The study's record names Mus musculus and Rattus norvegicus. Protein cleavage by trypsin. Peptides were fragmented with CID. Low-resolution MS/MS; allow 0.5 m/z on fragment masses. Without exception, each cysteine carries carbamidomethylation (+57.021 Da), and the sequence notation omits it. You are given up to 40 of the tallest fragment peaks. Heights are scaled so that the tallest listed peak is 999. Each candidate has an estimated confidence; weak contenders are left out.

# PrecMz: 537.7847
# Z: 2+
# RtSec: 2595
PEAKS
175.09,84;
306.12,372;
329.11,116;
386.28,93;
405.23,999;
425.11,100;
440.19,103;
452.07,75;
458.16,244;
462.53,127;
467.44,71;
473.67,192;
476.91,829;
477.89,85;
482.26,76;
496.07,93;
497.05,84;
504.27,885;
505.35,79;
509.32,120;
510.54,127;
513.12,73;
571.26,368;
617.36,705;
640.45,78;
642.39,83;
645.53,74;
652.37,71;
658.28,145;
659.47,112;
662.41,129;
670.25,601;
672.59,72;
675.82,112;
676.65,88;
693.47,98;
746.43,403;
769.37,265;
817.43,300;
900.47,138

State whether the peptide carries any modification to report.
No, none.

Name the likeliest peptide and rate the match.
#1 GAEAELVVMR 99%

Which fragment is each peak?
175.09 (y1), 306.12 (y2), 405.23 (y3), 504.27 (y4), 617.36 (y5), 746.43 (y6), 817.43 (y7), 473.67 (y8 2+), 509.32 (y9 2+), 329.11 (b4), 458.16 (b5), 571.26 (b6), 670.25 (b7), 769.37 (b8), 900.47 (b9), 440.19 (b5-H2O), 652.37 (b7-H2O), 505.35 (y4 iso1)

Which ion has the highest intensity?
Ion: y3. m/z: 405.23. Corresponds to the last 3 residues (VMR), charge 1+.

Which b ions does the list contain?
b4, b5, b6, b7, b8 and b9.

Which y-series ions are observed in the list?
y1, y2, y3, y4, y5, y6, y7, y8 and y9.